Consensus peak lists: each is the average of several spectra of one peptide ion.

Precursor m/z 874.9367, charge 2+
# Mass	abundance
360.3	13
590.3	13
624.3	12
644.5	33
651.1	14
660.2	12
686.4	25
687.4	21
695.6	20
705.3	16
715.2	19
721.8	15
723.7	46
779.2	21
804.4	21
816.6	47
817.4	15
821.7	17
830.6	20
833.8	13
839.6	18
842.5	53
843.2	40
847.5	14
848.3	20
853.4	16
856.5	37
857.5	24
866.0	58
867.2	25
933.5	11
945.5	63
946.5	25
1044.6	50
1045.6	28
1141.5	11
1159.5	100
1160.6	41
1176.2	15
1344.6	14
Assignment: SSETGKDVETAAAAAAAAK [confident, 99%]
Molecular formula: C71H121N21O30; Intensity explained: 58%
Ions assigned:
1159.5,y13+
945.5,y11+
866.0,precursor-H2O++
1044.6,y12+
816.6,y10+
723.7,y16++
1160.6,y13+ isotope
644.5,y8+ or y14++
1045.6,y12+ isotope
946.5,y11+ isotope
804.4,b8+
695.6,b15++
705.3,b7+
817.4,y10+ isotope
1344.6,y15+
590.3,b6+
360.3,y4+
624.3,b13++
933.5,b9+

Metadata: Biological source: Schizosaccharomyces pombe. Ion dissociation was performed by CID. Fragment masses are of low resolution, good to about 0.5 m/z.